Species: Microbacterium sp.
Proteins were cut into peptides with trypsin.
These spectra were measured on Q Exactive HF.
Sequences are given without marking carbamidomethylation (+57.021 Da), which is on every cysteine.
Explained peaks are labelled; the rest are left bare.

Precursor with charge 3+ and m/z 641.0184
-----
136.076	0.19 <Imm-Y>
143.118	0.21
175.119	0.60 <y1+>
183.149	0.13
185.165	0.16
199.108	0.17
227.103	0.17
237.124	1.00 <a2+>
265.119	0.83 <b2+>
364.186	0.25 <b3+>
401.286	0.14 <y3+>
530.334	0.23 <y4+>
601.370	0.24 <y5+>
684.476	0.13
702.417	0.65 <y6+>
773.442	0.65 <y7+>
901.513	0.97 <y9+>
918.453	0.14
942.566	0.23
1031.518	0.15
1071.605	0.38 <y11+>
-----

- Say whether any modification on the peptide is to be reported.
  No, nothing to report.

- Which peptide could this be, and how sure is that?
  1. TYVVTGAASGIGAATAELLR - 99%

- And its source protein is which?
  SDR family oxidoreductase (F6W70_16630, A0AAD3ZXS6, Microbacterium maritypicum), residues 4 to 23; number of other genes with the same peptide: 1.